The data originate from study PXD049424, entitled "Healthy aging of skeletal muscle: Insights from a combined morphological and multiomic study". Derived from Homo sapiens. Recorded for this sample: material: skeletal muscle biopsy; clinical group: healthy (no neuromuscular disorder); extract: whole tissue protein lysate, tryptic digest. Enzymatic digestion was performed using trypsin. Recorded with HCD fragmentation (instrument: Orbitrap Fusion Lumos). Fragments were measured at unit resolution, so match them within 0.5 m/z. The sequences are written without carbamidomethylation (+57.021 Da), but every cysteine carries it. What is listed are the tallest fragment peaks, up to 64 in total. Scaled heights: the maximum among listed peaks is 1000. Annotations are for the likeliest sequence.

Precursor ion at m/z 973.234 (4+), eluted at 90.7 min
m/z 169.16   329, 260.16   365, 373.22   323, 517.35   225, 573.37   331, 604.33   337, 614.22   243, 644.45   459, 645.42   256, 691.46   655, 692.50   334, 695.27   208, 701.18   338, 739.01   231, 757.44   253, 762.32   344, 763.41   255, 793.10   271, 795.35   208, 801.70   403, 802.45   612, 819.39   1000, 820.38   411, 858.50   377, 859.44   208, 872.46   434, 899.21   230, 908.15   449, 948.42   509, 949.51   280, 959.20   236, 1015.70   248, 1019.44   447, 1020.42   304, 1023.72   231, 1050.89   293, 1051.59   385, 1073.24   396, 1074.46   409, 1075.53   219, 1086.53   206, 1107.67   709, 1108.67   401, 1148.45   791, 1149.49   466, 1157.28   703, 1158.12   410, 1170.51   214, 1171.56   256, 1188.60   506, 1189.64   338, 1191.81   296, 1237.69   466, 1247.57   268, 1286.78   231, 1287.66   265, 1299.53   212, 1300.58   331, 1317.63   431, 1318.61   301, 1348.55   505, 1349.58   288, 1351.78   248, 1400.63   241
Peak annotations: y5+ (517.35), y6+ +S (604.33), y7+ +S (691.46), y9+ +GA (819.39), y10+ +E (948.42), y11+ +A (1019.44), y12+ +E (1148.45), y13+ +V (1247.57), y14+ +T (1348.55), y16++ +QI (795.35), b11+ (1073.24), b13+ +LT (1287.66), b13++ (644.45), b14+ +I (1400.63), b17++ +SDL (858.50), b21++ (1086.53), y8+ or b8+ (762.32), y7+ iso1 (692.50), y9+ iso1 (820.38), y10+ iso1 (949.51), y11+ iso1 (1020.42), y12+ iso1 (1149.49), y14+ iso1 (1349.58)
Rank 1: FAISQSGASHSLTISDLVLEDAGQITVEAEGASSSAALR picked at isotope +1 - tentative, 60%; else FAISQ[Deamidated]SGASHSLTISDLVLEDAGQITVEAEGASSSAALR - speculative, 15%; else FAISQSGASHSLTISDLVLEDAGQ[Deamidated]ITVEAEGASSSAALR - speculative, 10%
Species: Homo sapiens